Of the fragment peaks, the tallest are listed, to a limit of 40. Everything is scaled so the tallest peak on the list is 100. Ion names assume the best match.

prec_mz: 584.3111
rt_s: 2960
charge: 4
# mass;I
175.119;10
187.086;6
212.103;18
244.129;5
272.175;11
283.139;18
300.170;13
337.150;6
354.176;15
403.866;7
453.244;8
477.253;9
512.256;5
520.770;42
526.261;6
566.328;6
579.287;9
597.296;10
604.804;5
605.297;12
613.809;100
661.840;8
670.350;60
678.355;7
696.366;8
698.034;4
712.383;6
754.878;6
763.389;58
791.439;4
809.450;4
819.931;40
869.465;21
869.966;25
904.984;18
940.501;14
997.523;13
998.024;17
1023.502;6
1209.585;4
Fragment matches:
- 175.12: y1 +R
- 477.25: y8++
- 520.77: y9++ +S
- 613.81: y10++ +W
- 670.35: y11++ +L
- 763.39: y12++ +W
- 819.93: y13++ +L
- 869.47: y14++ +V
- 904.98: y15++ +A
- 940.50: y16++ +A
- 997.52: y17++ +N
- 244.13: b3 +VGS
- 526.26: b6 +PNA
- 597.30: b7 +A
- 696.37: b8 +V
- 809.45: b9 +L
- 712.38: y6-NH3
- 1023.50: y9-NH3
- 512.26: y9-NH3++
- 1209.59: y10-NH3
- 604.80: y10-H2O++
- 605.30: y10-NH3++
- 661.84: y11-NH3++
- 754.88: y12-NH3++
- 579.29: b7-H2O
- 678.36: b8-H2O
- 791.44: b9-H2O
- 212.10: int. PN
- 272.18: int. LW-CO
- 283.14: int. PNA
- 300.17: int. LW
- 354.18: int. PNAA
- 453.24: int. PNAAV
- 566.33: int. PNAAVL
- 869.97: y14++ iso1
- 998.02: y17++ iso1
Call: VGSPNAAVLWLWSSHNRVNAR, confident, 99%
PTMs: none
Elemental formula: C104H160N34O28
Calculated monoisotopic mass: 2333.2141 Da
Precursor error: +0.5 ppm
Intensity explained: 96%
Bond coverage: 12 of 20
Protein: Sulfhydryl oxidase 1 (QSOX1, O00391)
Position in protein: 467-487
Protein's organism: Homo sapiens
Order not shown by the fragments: V1-S3, S14-A20

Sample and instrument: organism=Homo sapiens. Protein digestion was performed with trypsin. The method of fragmentation was HCD.